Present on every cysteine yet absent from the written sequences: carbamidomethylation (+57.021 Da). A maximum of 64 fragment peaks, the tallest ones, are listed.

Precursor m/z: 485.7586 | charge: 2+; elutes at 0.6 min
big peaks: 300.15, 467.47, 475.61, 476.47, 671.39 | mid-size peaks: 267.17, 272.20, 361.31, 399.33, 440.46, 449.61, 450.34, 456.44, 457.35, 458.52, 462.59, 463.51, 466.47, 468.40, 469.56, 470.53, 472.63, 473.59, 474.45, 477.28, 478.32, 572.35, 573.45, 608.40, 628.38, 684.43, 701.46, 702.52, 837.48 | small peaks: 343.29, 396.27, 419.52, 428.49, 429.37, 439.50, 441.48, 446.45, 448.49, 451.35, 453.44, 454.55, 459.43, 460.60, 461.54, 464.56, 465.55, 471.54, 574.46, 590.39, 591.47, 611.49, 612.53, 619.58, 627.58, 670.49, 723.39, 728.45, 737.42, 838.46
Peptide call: LWVDNPAR
Posterior probability: 50%
Other contenders: IWVDNPAR (prob. 50%)
The sequence fits with Ile and with Leu.
Marked peaks for the leading candidate: 272.20 is a2, 300.15 is b2, 343.29 is y3, 399.33 is b3, 429.37 is y7^2, 457.35 is y4, 476.47 is precursor-H2O^2, 572.35 is y5, 573.45 is y5 isotope, 628.38 is b5, 671.39 is y6

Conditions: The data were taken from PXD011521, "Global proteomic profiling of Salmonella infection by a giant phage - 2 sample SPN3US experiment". Cells pelleted and boiled in SDS buffer; SDS-PAGE with six gel slices per lane; TCEP reduction, iodoacetamide alkylation, trypsin digestion; label-free HPLC-ESI-MS/MS on an LTQ Orbitrap Velos Pro. Proteolytic enzyme: trypsin. MS used: LTQ Orbitrap Velos. Expect fragment mass errors of up to 0.5 m/z.